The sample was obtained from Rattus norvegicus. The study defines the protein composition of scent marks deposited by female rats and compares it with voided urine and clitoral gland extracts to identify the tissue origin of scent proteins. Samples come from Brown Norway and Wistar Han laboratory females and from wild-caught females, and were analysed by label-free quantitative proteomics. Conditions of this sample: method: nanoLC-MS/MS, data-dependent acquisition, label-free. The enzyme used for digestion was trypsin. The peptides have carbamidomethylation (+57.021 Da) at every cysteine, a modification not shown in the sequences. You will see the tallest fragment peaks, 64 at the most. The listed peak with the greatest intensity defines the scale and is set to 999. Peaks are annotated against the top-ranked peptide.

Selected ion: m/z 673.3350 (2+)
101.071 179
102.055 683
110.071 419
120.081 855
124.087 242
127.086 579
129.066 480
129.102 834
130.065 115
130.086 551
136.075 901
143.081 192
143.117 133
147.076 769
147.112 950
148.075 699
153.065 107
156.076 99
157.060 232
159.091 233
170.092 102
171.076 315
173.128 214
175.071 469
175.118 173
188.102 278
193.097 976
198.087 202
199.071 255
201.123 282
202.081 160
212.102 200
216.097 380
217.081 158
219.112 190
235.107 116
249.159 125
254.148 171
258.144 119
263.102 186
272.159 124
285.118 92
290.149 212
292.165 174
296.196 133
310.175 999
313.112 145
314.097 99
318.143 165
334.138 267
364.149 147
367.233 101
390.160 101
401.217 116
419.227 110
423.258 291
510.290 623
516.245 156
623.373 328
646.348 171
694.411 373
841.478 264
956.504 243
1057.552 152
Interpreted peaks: 120.081 (immonium F) | 129.102 (y(1)-H2O) | 130.086 (y(1)-NH3) | 136.075 (immonium Y) | 147.076 (a(2)) | 147.112 (y(1)) | 157.060 (b(2)-H2O) | 173.128 (LS-CO internal) | 175.071 (b(2)) | 188.102 (NT-CO internal) | 198.087 (NT-H2O internal) | 199.071 (TD-H2O internal) | 201.123 (LS internal) | 202.081 (SN internal) | 216.097 (NT internal) | 217.081 (TD internal) | 219.112 (FA internal) | 235.107 (DF-CO internal) | 254.148 (ALS-H2O internal) | 263.102 (DF internal) | 272.159 (ALS internal) | 292.165 (y(2)-H2O) | 310.175 (y(2)) | 334.138 (DFA internal) | 364.149 (TDF internal) | 390.160 (b(4)) | 419.227 (FALS internal) | 423.258 (y(3)) | 510.290 (y(4)) | 623.373 (y(5)) | 694.411 (y(6)) | 841.478 (y(7)) | 956.504 (y(8)) | 1057.552 (y(9))
Sequence: SSNTDFALSLYK, very strong
Elemental formula: C60H92N14O21; Monoisotopic mass: 1344.6561 Da; Mass error: -0.5 ppm; Bonds covered: 10 of 11; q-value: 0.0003